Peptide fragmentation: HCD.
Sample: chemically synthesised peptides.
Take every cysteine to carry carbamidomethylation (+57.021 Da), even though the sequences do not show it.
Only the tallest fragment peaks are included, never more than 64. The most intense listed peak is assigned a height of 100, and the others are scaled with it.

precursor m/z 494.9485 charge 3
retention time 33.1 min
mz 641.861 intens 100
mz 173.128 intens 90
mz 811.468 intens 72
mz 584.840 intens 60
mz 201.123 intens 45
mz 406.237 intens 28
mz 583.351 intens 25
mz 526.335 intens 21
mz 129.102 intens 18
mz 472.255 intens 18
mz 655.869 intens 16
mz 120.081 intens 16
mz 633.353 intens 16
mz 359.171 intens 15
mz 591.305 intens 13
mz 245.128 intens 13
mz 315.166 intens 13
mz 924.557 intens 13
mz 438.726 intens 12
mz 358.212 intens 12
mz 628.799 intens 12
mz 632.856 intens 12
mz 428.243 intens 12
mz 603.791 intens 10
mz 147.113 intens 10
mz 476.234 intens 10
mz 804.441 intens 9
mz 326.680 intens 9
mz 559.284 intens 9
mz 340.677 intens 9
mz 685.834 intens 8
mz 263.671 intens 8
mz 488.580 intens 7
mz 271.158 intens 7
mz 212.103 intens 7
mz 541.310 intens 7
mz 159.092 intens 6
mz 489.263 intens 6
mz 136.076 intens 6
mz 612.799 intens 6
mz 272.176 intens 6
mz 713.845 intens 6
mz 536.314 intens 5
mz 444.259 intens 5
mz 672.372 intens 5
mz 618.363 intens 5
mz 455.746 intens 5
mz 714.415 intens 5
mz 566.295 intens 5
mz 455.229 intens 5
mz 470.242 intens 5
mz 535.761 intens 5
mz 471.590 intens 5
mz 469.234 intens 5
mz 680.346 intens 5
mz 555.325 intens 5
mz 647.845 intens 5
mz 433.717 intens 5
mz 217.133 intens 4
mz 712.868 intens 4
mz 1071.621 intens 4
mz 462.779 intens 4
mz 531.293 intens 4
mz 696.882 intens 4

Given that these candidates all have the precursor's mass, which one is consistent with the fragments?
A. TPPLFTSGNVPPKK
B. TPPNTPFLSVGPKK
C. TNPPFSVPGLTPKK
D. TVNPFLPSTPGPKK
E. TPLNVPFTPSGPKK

D, TVNPFLPSTPGPKK.

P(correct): 0.99
What each peak is:
641.861: y12++
173.128: a2
811.468: y8
584.840: y11++
201.123: b2
406.237: y8++
526.335: y5
129.102: y1-H2O
472.255: internal-NPFL
120.081: imm. F
633.353: y12-NH3++
359.171: internal-NPF
245.128: internal-PF
315.166: b3
924.557: y9
358.212: internal-PFL
632.856: y12-H2O++
428.243: y12+++
147.113: y1
559.284: b5
263.671: y5++
212.103: internal-NP
536.314: y10++
672.372: b6
714.415: y7
217.133: internal-PF-CO
1071.621: y10
462.779: y9++
531.293: a5